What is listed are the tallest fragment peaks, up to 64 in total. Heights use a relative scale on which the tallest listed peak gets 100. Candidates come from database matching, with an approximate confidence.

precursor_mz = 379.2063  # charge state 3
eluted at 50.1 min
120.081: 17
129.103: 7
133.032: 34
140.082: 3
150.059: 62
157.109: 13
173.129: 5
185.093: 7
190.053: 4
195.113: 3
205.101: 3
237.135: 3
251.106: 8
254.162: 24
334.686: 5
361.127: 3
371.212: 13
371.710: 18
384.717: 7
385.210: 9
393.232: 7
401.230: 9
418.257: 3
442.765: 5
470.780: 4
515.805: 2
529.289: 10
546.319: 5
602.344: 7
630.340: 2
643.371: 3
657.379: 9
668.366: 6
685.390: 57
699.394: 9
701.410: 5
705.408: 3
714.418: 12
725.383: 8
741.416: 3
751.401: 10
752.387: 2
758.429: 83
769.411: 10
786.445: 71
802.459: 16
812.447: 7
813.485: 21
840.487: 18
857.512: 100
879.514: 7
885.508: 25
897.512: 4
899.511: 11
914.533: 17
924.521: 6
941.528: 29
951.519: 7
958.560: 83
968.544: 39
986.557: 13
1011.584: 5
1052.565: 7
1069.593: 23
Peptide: RPFQRTVTM 99%
Elemental formula: C49H82N16O13S | Monoisotopic mass: 1134.5968 Da | Precursor mass error: +0.2 ppm | Protein's organism: Homo sapiens | Measured neutral mass: 1134.597 Da
Fragment ions: F immonium (120.08), y1 (150.06), b2-17 (237.14), y2 (251.11), b2 (254.16), b5-17^2 (334.69), b6-18^2 (384.72), b6-17^2 (385.21), b3 (401.23), b4 (529.29), int PFQRT (630.34), b5-17 (668.37), b5 (685.39), b6-17 (769.41), b6 (786.45), a7 (857.51), b7 (885.51), a8 (958.56), b8-18 (968.54), b8 (986.56)

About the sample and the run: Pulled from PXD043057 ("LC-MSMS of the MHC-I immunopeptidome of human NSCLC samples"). Organism of origin: Homo sapiens. Sample conditions: material: lung tumor tissue; clinical group: non-small cell lung carcinoma; extract: MHC class I immunoprecipitation (W6/32), eluted peptides. The workflow contained no protease digestion step. Spectra were acquired on orbitrap.